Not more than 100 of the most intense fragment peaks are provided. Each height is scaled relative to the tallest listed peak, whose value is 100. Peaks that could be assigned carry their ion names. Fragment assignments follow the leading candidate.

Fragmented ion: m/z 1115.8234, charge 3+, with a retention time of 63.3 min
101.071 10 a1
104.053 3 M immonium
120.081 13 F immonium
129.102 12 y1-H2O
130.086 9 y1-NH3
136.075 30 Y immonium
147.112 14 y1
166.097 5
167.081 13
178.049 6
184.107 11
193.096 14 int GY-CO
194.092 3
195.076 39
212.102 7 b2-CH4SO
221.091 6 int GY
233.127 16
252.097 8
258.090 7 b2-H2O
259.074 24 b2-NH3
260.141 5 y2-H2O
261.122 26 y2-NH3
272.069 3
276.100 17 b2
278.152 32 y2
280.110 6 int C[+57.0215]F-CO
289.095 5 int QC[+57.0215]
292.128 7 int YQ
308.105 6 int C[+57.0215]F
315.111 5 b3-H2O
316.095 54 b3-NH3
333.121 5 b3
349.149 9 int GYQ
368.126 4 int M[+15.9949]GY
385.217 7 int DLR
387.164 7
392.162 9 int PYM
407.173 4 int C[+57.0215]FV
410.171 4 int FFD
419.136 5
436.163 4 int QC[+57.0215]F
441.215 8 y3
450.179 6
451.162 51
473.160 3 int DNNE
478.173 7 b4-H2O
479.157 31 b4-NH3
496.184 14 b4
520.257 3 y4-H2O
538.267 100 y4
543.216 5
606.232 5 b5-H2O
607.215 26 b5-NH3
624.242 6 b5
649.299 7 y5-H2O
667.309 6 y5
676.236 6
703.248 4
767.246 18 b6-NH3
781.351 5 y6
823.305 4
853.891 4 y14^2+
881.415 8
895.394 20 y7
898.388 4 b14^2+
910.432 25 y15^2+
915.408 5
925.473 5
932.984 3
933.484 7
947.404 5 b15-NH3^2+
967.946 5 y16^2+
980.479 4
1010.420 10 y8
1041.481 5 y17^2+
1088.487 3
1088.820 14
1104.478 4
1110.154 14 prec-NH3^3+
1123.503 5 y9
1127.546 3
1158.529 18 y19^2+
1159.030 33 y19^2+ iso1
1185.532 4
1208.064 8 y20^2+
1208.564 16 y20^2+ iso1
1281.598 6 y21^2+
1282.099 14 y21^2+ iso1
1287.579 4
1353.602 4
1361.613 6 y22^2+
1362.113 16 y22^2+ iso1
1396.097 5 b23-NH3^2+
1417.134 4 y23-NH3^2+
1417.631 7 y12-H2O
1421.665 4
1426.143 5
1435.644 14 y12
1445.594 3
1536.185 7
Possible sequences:
1) QM[+15.9949]GYQC[+57.0215]FVSFFDLRDPSQIDNNEPYMK, probability 99%
Mods: oxidation on M2 and carbamidomethylation on C6 | Elemental formula: C147H213N37O47S3 | Calculated mass: 3344.4577 Da | Error: -2.8 ppm | Matched intensity: 75% | Bonds covered: 22 of 26 | Precursor neutral mass: 3344.448 Da | Order not fixed by the main ion series: Q1-M2, S9-F10, P16-Q18

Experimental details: Species of origin: Homo sapiens. The peptides result from digestion with trypsin. Fragmentation was done with HCD.